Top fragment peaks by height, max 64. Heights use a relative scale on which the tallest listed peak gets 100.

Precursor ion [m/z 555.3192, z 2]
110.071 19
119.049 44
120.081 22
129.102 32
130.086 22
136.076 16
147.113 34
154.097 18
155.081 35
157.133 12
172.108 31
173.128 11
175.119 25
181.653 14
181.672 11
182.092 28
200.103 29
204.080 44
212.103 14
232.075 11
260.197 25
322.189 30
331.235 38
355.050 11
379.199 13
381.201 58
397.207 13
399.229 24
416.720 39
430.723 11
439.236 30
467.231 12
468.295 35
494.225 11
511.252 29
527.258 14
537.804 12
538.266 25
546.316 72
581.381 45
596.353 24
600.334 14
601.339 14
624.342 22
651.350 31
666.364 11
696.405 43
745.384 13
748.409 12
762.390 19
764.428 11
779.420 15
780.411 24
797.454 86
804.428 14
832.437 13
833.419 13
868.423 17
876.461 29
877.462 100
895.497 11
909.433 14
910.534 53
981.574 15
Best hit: QALTDIHALK - confident
PTMs: none; Chemical formula: C49H84N14O15; Share of listed intensity explained: 52%; Backbone bonds with an ion: 9 of 9; Species: Mycobacterium tuberculosis; Precursor neutral mass: 1108.624 Da; Order not shown by the fragments: none
Ion assignments:
147.113,y_1
260.197,y_2
331.235,y_3
468.295,y_4
581.381,y_5
696.405,y_6
797.454,y_7
399.229,y_7^2
910.534,y_8
981.574,y_9
200.103,b_2
129.102,y_1-H2O
130.086,y_1-NH3
182.092,b_2-H2O
397.207,b_4-NH3
511.252,b_5-H2O
624.342,b_6-H2O
381.201,b_7-H2O^2
832.437,b_8-H2O
833.419,b_8-NH3
416.720,b_8-H2O^2
172.108,a_2
546.316,precursor-H2O^2
322.189,internal IHA
110.071,imm. H

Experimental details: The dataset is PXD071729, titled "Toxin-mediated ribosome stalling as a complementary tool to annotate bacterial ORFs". The sample under study is from Mycobacterium tuberculosis H37Rv. Enzyme used for proteolysis: trypsin. MS/MS acquired on Orbitrap Eclipse.